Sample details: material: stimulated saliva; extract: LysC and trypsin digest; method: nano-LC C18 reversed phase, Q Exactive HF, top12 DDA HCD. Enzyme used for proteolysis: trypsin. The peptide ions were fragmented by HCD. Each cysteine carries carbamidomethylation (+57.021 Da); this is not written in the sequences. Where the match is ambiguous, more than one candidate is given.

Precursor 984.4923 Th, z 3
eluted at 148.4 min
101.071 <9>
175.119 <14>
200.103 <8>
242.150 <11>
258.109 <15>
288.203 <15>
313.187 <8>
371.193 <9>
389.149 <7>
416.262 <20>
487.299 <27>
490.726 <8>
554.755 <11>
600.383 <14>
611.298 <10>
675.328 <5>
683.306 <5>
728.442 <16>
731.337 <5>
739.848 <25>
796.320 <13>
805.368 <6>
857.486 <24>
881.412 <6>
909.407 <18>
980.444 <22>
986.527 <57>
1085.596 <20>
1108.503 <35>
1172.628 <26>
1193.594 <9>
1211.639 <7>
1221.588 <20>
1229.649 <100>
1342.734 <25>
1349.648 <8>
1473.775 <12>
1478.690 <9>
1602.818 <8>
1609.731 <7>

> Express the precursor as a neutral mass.
2950.455 Da, calculated as (m/z − 1.00728) × 3.

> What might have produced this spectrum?
GRYCMQLAQIQEMIGSVEEQLAQLR (99%)

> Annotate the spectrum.
101.071 Imm-Q, 175.119 y1, 200.103 internal AQ, 242.150 internal QL, 258.109 internal QE, 288.203 y2, 313.187 internal QLA, 371.193 internal IQE, 389.149 internal QEM, 416.262 y3, 487.299 y4, 490.726 b8^2+, 554.755 b9^2+, 600.383 y5, 611.298 b10^2+, 675.328 b11^2+, 728.442 y6, 731.337 b12-NH3^2+, 739.848 b12^2+, 796.320 b6, 805.368 b13^2+, 857.486 y7, 881.412 b15-H2O^2+, 909.407 b7, 980.444 b8, 986.527 y8, 1085.596 y9, 1108.503 b9, 1172.628 y10, 1193.594 a10, 1211.639 y11-H2O, 1221.588 b10, 1229.649 y11, 1342.734 y12, 1349.648 b11, 1473.775 y13, 1478.690 b12, 1602.818 y14, 1609.731 b13

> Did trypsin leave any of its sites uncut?
Missed cleavage count: 1; located after R2.